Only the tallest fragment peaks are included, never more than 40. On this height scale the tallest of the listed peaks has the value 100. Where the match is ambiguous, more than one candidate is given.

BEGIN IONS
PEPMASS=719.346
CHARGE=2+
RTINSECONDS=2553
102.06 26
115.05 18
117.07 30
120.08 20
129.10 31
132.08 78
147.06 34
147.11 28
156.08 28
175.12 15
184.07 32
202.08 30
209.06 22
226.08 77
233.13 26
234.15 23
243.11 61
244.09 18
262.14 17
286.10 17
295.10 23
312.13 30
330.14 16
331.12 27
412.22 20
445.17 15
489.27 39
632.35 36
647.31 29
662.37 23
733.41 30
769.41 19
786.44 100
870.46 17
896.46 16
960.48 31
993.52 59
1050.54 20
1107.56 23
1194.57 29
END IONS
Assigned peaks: 102.06 is immonium E, 117.07 is a1, 129.10 is y1-18, 147.11 is y1, 184.07 is b2-18, 202.08 is b2, 234.15 is y2, 331.12 is b3, 445.17 is b4, 647.31 is y12^2, 662.37 is y6, 733.41 is y7, 896.46 is y8, 993.52 is y9, 1107.56 is y10
Best match: [Carbamidomethyl]-SGENPYASIDISK
ID confidence: high, 85%
Could also be: something else [very low, 15%]
Mods: carbamidomethylation on the N-terminus; Elemental formula: C61H96N16O24; Calculated monoisotopic mass: 1436.6783 Da; Bond coverage: 9 of 12; Protein match: Angiotensin-converting enzyme 2 (ACE2, Q9BYF1); Taxon: Homo sapiens; Order not shown by the fragments: S8-I11

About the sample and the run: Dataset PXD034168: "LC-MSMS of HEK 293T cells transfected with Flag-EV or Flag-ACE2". The origin of the sample is Homo sapiens. Sample details: strain: HEK293T; material: cell lysate; genotype: Flag-ACE2 overexpression; treatment: bait: Flag-ACE2; extract: anti-FLAG M2 immunoprecipitation, whole gel lane. The protease used was trypsin. Instrument: Q Exactive HF; fragmentation: HCD.